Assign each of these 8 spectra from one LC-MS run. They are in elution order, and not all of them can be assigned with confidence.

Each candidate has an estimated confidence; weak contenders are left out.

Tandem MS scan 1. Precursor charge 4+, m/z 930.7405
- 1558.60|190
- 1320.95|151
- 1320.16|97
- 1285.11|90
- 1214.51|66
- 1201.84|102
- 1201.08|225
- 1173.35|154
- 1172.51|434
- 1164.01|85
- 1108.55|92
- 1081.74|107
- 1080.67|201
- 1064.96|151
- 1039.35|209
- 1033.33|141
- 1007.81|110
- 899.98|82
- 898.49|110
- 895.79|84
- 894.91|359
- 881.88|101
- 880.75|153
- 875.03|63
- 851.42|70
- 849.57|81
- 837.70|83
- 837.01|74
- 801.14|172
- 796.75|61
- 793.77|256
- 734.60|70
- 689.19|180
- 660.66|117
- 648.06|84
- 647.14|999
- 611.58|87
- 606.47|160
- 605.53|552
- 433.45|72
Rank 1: [+304.2071]-QK[+304.2071]PQMAPPVSDPEN[+0.9840]SQGPAAGSSDEPGK[+304.2071]
ID confidence: 40%
Other possibilities: [+304.2071]-QK[+304.2071]PQMAPPVSDPENSQGPAAGSSDEPGK[+304.2071] via the M+1 peak (confidence 20%); [+304.2071]-Q[+0.9840]K[+304.2071]PQMAPPVSDPENSQGPAAGSSDEPGK[+304.2071] (confidence 15%); [+304.2071]-QK[+304.2071]PQ[+0.9840]MAPPVSDPENSQGPAAGSSDEPGK[+304.2071] (confidence 15%)
Deamidation and a 13C precursor both add about 1 Da.
Peak annotations (top candidate):
  605.53 y3
  606.47 y3 M+1
  611.58 b5^2+
  647.14 b6^2+
  660.66 y11^2+
  689.19 y12^2+
  734.60 y4
  793.77 b9^2+
  796.75 y14^2+
  837.01 b10^2+
  837.70 a2
  849.57 y5
  894.91 b11^2+
  1007.81 b13^2+
  1080.67 y8
  1081.74 y8 M+1
  1108.55 b15^2+ or y20-H2O^2+
  1172.51 b16^2+
  1201.08 b17^2+
  1214.51 y22^2+
  1285.11 b19^2+
  1320.95 b20^2+
  1558.60 b25^2+

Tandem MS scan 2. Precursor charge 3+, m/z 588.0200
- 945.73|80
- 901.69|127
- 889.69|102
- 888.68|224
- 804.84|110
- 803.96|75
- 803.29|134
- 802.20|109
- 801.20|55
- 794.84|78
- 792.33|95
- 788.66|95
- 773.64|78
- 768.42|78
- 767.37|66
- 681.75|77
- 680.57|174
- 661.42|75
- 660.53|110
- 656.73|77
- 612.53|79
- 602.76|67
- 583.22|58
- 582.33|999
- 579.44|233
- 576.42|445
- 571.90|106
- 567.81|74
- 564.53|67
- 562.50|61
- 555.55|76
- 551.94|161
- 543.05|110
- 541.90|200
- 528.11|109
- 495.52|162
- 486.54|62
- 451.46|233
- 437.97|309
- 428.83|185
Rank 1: [+304.2071]-LLELN[+0.9840]GHTQK[+304.2071]
ID confidence: 99%
Precursor mass error: +5.7 ppm
Residues the ladder does not order: L1-E3
Peak annotations:
  428.83 y5-H2O^2+
  437.97 y5^2+
  451.46 y1
  495.52 y6^2+
  541.90 b7^2+
  551.94 y7^2+
  562.50 y2-NH3
  579.44 y2
  582.33 precursor-H2O^3+
  656.73 b9^2+
  660.53 b3
  680.57 y3
  681.75 y3 M+1
  773.64 b4
  888.68 b5
  889.69 b5 M+1
  945.73 b6

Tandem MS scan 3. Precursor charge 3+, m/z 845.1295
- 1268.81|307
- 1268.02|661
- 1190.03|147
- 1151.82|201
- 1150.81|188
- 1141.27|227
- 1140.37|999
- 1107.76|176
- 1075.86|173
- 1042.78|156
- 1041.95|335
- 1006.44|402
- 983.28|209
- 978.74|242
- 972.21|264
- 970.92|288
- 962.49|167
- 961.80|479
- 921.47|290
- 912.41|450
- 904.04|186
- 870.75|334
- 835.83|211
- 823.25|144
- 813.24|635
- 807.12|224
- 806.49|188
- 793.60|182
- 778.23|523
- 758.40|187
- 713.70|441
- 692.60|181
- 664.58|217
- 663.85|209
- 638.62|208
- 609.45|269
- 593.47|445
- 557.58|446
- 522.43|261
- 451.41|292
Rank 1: [+304.2071]-FVTSTSDHFVEGQTVAAK[+304.2071] via the M+1 peak
ID confidence: 99%
Residues the ladder does not order: F1-F9
Peak annotations:
  451.41 y1
  522.43 y2
  593.47 y3
  663.85 b9^2+
  692.60 y4
  713.70 b10^2+
  778.23 b11^2+
  793.60 y5
  806.49 b12^2+
  870.75 b13^2+
  961.80 b15-H2O^2+
  970.92 b15^2+
  978.74 y7
  1006.44 b16^2+
  1041.95 b17^2+
  1107.76 y8

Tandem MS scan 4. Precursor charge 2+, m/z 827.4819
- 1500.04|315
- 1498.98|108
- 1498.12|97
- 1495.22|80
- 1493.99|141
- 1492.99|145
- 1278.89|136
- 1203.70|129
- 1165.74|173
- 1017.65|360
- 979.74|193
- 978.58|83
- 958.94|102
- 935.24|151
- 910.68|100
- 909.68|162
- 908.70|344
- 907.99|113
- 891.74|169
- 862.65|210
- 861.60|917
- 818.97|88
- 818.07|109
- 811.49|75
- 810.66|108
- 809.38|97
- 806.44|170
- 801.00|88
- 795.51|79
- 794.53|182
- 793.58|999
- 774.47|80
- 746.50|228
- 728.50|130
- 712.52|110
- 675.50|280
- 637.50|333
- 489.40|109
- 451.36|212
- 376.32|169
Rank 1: [+304.2071]-ALGEAN[+0.9840]GVWK[+304.2071]
ID confidence: 99%
Precursor mass error: +6.6 ppm
Residues the ladder does not order: G3-E4, G7-V8
Peak annotations:
  376.32 b1
  451.36 y1
  489.40 b2
  637.50 y2
  675.50 b4
  728.50 b5-H2O
  746.50 b5
  793.58 y4
  794.53 y4 M+1
  861.60 b6
  862.65 b6 M+1
  908.70 y5
  909.68 y5 M+1
  979.74 y6
  1017.65 b8
  1165.74 y8
  1203.70 b9
  1278.89 y9

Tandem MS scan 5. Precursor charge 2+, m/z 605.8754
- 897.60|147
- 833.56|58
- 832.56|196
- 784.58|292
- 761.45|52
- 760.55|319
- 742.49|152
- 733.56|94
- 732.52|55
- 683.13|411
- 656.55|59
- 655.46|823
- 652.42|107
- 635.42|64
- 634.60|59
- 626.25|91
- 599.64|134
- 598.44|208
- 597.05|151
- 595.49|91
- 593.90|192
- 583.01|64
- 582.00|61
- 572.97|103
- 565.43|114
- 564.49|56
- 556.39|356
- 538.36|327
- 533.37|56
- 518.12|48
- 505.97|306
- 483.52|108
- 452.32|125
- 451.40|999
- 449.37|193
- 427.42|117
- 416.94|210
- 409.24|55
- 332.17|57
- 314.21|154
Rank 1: SIILEGFK[+304.2071]
ID confidence: 99%
Precursor mass error: +5.7 ppm
Residues the ladder does not order: S1-I2
Peak annotations:
  314.21 b3
  409.24 b4-H2O
  427.42 b4
  449.37 y5^2+
  451.40 y1
  452.32 y1 M+1
  505.97 y6^2+
  538.36 b5-H2O
  556.39 b5
  595.49 b6-H2O
  597.05 precursor-H2O^2+
  598.44 y2
  655.46 y3
  656.55 y3 M+1
  732.52 a7
  742.49 b7-H2O
  760.55 b7
  761.45 b7 M+1
  784.58 y4
  897.60 y5

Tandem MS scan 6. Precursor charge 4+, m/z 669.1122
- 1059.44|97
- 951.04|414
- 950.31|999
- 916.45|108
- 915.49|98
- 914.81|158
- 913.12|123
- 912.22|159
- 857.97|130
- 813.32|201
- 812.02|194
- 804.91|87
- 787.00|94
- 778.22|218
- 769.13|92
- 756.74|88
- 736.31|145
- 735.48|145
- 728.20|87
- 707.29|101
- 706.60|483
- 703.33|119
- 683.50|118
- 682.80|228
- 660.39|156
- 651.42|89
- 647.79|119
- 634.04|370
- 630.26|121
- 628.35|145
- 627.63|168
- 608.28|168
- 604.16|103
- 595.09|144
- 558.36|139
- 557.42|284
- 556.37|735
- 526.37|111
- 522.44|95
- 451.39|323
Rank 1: [+304.2071]-AETLMTVTDPVHDIAFAPNLGR via the M+1 peak
ID confidence: 65%
Peak annotations:
  556.37 y5
  557.42 y5 M+1
  812.02 y15^2+
  857.97 b13^2+
  912.22 y17^2+
  914.81 b14^2+
  950.31 b15^2+
  1059.44 b17^2+

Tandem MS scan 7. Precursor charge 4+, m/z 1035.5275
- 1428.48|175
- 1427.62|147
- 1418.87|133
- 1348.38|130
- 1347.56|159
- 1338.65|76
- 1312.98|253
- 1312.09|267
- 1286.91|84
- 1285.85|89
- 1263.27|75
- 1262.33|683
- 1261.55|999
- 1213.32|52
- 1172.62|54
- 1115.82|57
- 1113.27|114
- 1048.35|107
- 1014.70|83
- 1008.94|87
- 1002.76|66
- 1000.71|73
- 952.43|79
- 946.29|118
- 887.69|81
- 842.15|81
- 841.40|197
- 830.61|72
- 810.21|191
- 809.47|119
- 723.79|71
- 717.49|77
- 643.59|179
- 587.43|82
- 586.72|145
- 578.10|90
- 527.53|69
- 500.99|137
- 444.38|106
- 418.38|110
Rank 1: [+304.2071]-IPAMLGIDGLC[+57.0215]ATPSLEGFEEGEYETPGEYK[+304.2071]R via the M+1 peak
ID confidence: 99%
Residues the ladder does not order: P2-M4, P14-E17, G18-Y24, P27-R32
Peak annotations:
  418.38 b1
  444.38 b6^2+
  500.99 b7^2+
  527.53 y6^2+
  578.10 y7^2+
  643.59 b10^2+
  717.49 b4
  830.61 b5
  841.40 y19^3+
  887.69 b6
  1000.71 b7
  1008.94 y24^3+
  1048.35 y15^2+
  1115.82 b8
  1172.62 b9
  1261.55 y19^2+
  1285.85 b10
  1286.91 b10 M+1
  1312.09 y20^2+
  1347.56 y21^2+
  1427.62 y22^2+
  1428.48 b24^2+

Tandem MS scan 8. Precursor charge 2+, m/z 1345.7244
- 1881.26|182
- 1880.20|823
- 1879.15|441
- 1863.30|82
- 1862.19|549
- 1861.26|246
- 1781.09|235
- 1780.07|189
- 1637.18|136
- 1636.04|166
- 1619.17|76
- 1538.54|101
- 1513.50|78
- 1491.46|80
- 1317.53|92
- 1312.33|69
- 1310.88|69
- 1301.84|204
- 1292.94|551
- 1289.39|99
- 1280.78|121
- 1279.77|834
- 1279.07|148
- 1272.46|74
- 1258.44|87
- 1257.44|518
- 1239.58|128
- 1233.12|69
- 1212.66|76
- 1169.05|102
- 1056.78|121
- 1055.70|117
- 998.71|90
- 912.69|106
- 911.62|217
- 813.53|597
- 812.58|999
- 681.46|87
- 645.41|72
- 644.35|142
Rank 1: [+304.2071]-FVDVLGLEEESLGSVPAPAC[+57.0215]ALL
ID confidence: 90%
Precursor mass error: +5.0 ppm
Residues the ladder does not order: F1-L12, P16-A17, P18-L23
Peak annotations:
  644.35 y6
  645.41 y6 M+1
  812.58 y8
  813.53 y8 M+1
  911.62 y9
  912.69 y9 M+1
  998.71 y10
  1055.70 y11
  1636.04 b12
  1637.18 b12 M+1
  1780.07 b14
  1781.09 b14 M+1
  1861.26 b15-H2O
  1879.15 b15

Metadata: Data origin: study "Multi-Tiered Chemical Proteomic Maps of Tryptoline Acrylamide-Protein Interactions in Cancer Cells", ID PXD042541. The origin of the sample is Homo sapiens. Experimental condition: strain: Ramos; material: cells. The proteins underwent trypsin digestion. The fragmentation method was CID. The fragment scans are low resolution (about ±0.5 m/z).